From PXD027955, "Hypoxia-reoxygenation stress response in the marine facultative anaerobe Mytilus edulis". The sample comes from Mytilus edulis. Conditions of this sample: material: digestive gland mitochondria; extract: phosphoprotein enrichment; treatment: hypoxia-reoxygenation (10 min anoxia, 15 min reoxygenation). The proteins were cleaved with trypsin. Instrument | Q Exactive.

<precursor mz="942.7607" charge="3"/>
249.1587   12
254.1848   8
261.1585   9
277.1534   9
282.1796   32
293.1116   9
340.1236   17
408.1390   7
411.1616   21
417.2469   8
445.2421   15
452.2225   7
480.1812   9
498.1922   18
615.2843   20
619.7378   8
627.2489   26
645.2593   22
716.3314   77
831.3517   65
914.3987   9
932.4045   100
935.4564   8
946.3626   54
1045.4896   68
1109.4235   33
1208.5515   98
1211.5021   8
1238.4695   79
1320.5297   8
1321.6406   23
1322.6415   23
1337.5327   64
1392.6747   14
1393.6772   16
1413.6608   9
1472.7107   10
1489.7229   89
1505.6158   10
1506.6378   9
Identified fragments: 249.1587 (internal IY-CO), 277.1534 (internal IY), 282.1796 (internal PAI), 293.1116 (internal YE), 340.1236 (b3), 408.1390 (internal DYE), 411.1616 (b4), 445.2421 (internal PAIY), 452.2225 (y3), 480.1812 (b5-H2O), 498.1922 (b5), 615.2843 (y4), 619.7378 (b10^2), 627.2489 (b6-H2O), 645.2593 (b6), 716.3314 (y5), 914.3987 (y7-H2O), 932.4045 (y7), 946.3626 (b8), 1045.4896 (y8), 1109.4235 (b9), 1208.5515 (y9), 1238.4695 (b10), 1321.6406 (y10), 1322.6415 (y10 iso1), 1337.5327 (b11), 1392.6747 (y11), 1393.6772 (y11 iso1), 1472.7107 (y12-NH3), 1489.7229 (y12), 1505.6158 (b13)
First choice: SDHASFWDYEVPAIYLTDTYNYR
Reliability: high, 99%
Modifications: none
Elemental formula: C131H176N30O41
Matched intensity: 88%
Backbone bonds with an ion: 16 of 22
Order not fixed by the main ion series: S1-H3, W7-D8, T17-D18, N21-R23